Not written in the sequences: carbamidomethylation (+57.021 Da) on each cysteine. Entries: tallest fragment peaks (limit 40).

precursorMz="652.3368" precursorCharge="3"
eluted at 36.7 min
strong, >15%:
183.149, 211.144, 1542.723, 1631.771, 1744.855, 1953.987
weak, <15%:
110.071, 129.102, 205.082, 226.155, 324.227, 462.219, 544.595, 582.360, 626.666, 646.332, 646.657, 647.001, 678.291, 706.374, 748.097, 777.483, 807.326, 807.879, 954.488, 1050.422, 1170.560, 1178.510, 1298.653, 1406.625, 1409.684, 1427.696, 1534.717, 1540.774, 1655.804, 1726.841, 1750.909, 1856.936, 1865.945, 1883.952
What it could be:
#1 PLLPKEVKNEESEKEDA	99%
Mods: none
Chemical formula: C84H139N21O32
Share of listed intensity explained: 61%
Cleavages seen: 10 of 16
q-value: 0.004
Annotation: 205.082: y2; 462.219: y4; 678.291: y6; 1050.422: y9; 1178.510: y10; 1406.625: y12; 1534.717: y13; 1631.771: y14; 544.595: y14(3+); 1744.855: y15; 211.144: b2; 324.227: b3; 777.483: b7; 1750.909: b15; 1865.945: b16; 807.879: y14-NH3(2+); 1726.841: y15-H2O; 183.149: a2; 646.332: precursor-H2O(3+); 646.657: precursor-NH3(3+); 226.155: int PK; 582.360: int PKEVK

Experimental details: The sample: organism: Homo sapiens infected with Mycobacterium bovis BCG; strain: THP-1; material: macrophage-like cells (PMA-differentiated); treatment: infection with BCG-GFP; extract: HLA class I-bound peptides (W6/32 immunoprecipitation); fraction: pooled even HPLC fractions. No digest: the peptides were measured without adding a protease. The instrument in this experiment was Orbitrap Fusion Lumos.